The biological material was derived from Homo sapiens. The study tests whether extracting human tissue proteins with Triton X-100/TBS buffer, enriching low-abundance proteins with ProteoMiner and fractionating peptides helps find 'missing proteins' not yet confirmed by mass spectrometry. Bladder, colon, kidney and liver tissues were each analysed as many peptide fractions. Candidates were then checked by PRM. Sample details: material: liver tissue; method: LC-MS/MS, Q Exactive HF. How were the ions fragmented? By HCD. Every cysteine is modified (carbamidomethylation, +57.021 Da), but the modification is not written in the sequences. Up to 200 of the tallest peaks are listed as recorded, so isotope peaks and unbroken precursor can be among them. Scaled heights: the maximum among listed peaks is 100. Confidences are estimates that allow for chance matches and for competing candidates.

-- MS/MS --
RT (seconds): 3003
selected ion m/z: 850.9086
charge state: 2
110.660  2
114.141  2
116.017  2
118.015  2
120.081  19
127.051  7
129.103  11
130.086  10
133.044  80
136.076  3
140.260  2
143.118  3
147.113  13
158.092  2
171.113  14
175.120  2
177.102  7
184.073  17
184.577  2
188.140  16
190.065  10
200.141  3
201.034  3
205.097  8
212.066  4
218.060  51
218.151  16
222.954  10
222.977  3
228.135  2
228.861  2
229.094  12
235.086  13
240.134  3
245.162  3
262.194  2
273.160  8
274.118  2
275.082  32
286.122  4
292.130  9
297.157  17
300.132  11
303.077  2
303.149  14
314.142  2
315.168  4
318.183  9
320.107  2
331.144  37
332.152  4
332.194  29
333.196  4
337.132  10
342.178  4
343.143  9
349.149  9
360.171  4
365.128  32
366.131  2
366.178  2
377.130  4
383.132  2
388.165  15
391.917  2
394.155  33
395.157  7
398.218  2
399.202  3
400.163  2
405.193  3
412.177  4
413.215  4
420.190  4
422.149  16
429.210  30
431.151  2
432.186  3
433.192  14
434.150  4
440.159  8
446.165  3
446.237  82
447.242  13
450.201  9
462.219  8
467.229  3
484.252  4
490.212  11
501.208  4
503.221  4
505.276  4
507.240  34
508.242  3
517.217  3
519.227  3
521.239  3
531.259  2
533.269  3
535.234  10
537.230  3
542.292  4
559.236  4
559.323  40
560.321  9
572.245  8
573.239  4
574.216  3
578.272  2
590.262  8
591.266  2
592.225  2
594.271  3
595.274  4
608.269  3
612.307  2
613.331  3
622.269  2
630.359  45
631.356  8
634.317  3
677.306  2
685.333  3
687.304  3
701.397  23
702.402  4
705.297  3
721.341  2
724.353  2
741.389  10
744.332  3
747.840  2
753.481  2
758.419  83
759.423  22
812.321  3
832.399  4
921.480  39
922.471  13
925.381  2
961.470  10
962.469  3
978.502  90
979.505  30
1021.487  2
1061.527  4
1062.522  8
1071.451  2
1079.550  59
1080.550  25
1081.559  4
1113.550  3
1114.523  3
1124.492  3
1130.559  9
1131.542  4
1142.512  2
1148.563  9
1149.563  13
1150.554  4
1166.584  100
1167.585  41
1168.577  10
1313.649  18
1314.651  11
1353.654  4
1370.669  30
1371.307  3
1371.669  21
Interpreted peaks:
147.113: y1 +K
218.151: y2 +A
332.194: y3 +N
446.237: y4 +N
559.323: y5 +I
630.359: y6 +A
701.397: y7 +A
758.419: y8 +G
921.480: y9 +Y
978.502: y10 +G
1079.550: y11 +T
1166.584: y12 +S
1313.649: y13 +F
1370.669: y14 +G
171.113: b2 +LG
331.144: b3 +C
388.165: b4 +G
535.234: b5 +F
622.269: b6 +S
1071.451: b11
129.103: y1-18
130.086: y1-17
200.141: y2-18
315.168: y3-17
429.210: y4-17
542.292: y5-17
613.331: y6-17
741.389: y8-17
961.470: y10-17
1062.522: y11-17
1148.563: y12-18
1149.563: y12-17
1353.654: y14-17
925.381: b9-18
1124.492: b12-18
143.118: a2
303.149: a3
360.171: a4
507.240: a5
594.271: a6
177.102: internal-GF-28
190.065: internal-GC-28
205.097: internal-GF
218.060: internal-GC
228.135: internal-IN
229.094: internal-NN
274.118: internal-GFS-18
275.082: internal-GCG
292.130: internal-GFS
300.132: internal-NNA
342.178: internal-INN
349.149: internal-GYGA
365.128: internal-CGF
413.215: internal-AINN
422.149: internal-GCGF
120.081: F immonium
133.044: C(cam) immonium
136.076: Y immonium
333.196: y3 iso1
366.131: internal-CGF iso1
447.242: y4 iso1
508.242: a5 iso1
560.321: y5 iso1
702.402: y7 iso1
759.423: y8 iso1
962.469: y10-17 iso1
979.505: y10 iso1
1080.550: y11 iso1
1081.559: y11 iso2
1167.585: y12 iso1
1314.651: y13 iso1
1371.669: y14 iso1
Top hit: LGCGFSTGYGAAINNAK (confidence 99%)
Mods: only the fixed ones
Chemical formula: C73H113N21O24S
Calculated mass: 1699.7988 Da
Intensity explained: 75%
Backbone bonds with an ion: 15 of 16
Protein: All-trans-retinol dehydrogenase [NAD(+)] ADH4 (ADH4, P08319)
Species: Homo sapiens
Neutral mass: 1699.803 Da
Order taken from the database: L1-G2